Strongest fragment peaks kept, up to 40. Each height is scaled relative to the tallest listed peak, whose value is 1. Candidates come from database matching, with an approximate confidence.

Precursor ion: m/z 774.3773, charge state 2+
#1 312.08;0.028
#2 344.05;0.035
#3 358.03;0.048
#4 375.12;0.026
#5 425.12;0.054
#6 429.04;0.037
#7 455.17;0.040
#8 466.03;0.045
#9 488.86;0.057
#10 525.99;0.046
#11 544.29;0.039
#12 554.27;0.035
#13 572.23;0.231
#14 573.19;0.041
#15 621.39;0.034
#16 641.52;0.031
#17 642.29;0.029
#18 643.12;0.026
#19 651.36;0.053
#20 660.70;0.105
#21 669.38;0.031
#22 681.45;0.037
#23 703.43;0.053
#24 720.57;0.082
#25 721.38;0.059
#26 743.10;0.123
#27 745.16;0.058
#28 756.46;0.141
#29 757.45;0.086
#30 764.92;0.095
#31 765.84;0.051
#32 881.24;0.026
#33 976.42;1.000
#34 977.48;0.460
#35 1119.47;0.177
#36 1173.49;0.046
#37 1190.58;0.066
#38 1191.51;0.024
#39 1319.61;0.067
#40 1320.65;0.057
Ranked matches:
1. VEEAE[Methyl]PEEFVVEK | 90%
Modifications: methylation on E5; Monoisotopic mass: 1546.7403 Da; Bond coverage: 7 of 12; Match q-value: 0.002
Peak assignments: 976.42: y8, 977.48: y8 isotope, 572.23: b5, 1119.47: y9, 660.70: y11++, 1319.61: y11, 1190.58: y10, 1320.65: y11 isotope, 488.86: y8++, 358.03: b3, 573.19: b5 isotope, 544.29: a5, 429.04: b4, 554.27: b5-H2O, 621.39: y5, 669.38: b6, 375.12: y3, 1191.51: y10 isotope

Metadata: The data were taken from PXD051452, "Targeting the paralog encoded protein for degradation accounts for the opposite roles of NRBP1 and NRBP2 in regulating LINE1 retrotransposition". Source species: Homo sapiens. Enzyme used for proteolysis: trypsin. Fragments were measured at unit resolution, so match them within 0.5 m/z.